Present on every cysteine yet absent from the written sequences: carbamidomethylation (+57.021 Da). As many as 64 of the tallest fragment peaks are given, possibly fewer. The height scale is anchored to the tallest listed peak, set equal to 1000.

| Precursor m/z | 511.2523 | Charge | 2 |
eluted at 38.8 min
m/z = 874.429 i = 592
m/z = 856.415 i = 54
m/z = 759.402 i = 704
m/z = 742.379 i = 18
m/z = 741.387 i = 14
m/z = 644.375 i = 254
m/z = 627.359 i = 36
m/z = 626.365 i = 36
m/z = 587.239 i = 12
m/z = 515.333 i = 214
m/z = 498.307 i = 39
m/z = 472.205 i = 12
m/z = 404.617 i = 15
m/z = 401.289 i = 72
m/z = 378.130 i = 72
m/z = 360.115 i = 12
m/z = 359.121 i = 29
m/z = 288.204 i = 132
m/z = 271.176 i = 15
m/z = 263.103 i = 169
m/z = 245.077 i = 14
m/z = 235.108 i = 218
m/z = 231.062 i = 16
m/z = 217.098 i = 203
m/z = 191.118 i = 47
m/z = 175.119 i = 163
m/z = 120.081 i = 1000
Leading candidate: FDDENLIR
Estimated probability: 99%
Modifications: none
Chemical formula: C44H68N12O16
Error: +2.4 ppm
Bond coverage: 7 of 7
Order not shown by the fragments: none
Marked peaks: 120.081 is imm F, 175.119 is y1, 231.062 is int(DD), 235.108 is a2, 245.077 is int(DE), 263.103 is b2, 271.176 is y2-NH3, 288.204 is y2, 359.121 is int(DEN), 378.130 is b3, 401.289 is y3, 472.205 is int(DENL), 498.307 is y4-NH3, 515.333 is y4, 626.365 is y5-H2O, 644.375 is y5, 741.387 is y6-H2O, 742.379 is y6-NH3, 759.402 is y6, 856.415 is y7-H2O, 874.429 is y7

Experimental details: The material is from Homo sapiens. Protease: trypsin. MS/MS fragmentation: HCD.